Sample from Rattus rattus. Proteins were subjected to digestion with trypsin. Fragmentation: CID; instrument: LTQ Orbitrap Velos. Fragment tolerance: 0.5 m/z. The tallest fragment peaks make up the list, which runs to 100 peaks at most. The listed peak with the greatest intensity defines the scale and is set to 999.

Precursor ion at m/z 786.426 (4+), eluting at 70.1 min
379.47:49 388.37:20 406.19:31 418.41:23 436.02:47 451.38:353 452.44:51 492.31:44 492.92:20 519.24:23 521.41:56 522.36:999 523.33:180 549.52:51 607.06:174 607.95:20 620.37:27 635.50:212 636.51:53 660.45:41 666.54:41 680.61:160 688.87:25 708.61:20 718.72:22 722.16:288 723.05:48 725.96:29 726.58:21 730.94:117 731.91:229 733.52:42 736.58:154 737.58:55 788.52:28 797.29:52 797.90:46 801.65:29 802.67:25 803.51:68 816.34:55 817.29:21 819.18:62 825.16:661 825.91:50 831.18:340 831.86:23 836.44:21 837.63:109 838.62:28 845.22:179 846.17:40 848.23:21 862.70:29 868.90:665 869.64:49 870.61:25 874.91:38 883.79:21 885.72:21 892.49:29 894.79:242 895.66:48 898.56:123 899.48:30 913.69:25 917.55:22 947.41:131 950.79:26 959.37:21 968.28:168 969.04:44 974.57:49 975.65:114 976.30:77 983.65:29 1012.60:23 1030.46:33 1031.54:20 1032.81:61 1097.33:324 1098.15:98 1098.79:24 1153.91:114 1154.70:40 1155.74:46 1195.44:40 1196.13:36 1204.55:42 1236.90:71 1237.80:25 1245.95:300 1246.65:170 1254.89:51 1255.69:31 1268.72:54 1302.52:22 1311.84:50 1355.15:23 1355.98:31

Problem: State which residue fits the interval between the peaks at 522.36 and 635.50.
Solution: A residue mass of 113.08, that of leucine or isoleucine (L/I), matches the observed gap of 113.14.

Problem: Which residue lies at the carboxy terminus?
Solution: Lysine (K).

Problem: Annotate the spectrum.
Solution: 451.38: y1 | 522.36: y2 | 635.50: y3 | 736.58: y4 | 837.63: y5 | 983.65: b6 | 607.06: b8++ | 680.61: b9++ | 730.94: b10++ | 845.22: b12++ | 894.79: b13++ | 968.28: b14++ | 1097.33: b16++ | 1153.91: b17++ | 1245.95: b19-H2O++ | 452.44: y1 13C | 523.33: y2 13C | 636.51: y3 13C | 737.58: y4 13C | 838.62: y5 13C

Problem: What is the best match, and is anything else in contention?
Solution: [+304.2054]-THVDILNDFTLDVM[+15.9949]EELTTLAK[+304.2054]
Confidence: 0.99

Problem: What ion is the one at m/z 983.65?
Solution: At m/z 983.65 the ion is b6, which denotes the first 6 residues (THVDIL), charge 1+.